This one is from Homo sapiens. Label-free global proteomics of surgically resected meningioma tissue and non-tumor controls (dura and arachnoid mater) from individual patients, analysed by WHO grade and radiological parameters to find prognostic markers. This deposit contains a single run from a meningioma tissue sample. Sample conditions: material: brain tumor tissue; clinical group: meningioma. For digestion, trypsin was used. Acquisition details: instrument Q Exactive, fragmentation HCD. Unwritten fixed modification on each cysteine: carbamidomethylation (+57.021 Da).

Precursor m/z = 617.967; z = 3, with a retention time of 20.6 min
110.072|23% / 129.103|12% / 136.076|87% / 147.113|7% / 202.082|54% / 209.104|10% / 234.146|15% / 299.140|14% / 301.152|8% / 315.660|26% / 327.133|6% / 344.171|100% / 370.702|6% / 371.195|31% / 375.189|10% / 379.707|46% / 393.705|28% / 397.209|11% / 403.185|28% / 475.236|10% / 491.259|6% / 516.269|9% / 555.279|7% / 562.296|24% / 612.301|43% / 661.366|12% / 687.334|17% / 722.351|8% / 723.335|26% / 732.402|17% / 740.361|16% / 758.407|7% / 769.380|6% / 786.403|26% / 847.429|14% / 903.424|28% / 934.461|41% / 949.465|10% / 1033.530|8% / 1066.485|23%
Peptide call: HAGHLNGVYYQGGTYSK 99%
Share of listed intensity explained: 70%
Cleavages seen: 13 of 16
Taxon: Homo sapiens
Observed mass: 1850.879 Da
Cleavage: one end was not made by the enzyme
Residues the ladder does not order: H1-A2, G3-H4, G13-T14
Identified fragments:
147.113 → y1+
234.146 → y2+
397.209 → y3+
555.279 → y5+
612.301 → y6+
740.361 → y7+
903.424 → y8+
1066.485 → y9+
209.104 → b2+
403.185 → b4+
516.269 → b5+
315.660 → b6++
687.334 → b7+
344.171 → b7++
786.403 → b8+
393.705 → b8++
949.465 → b9+
475.236 → b9++
129.103 → y1-H2O+
722.351 → y7-H2O+
723.335 → y7-NH3+
769.380 → b8-NH3+
375.189 → a4+
758.407 → a8+
299.140 → internal-YY-CO
327.133 → internal-YY
110.072 → imm(H)
136.076 → imm(Y)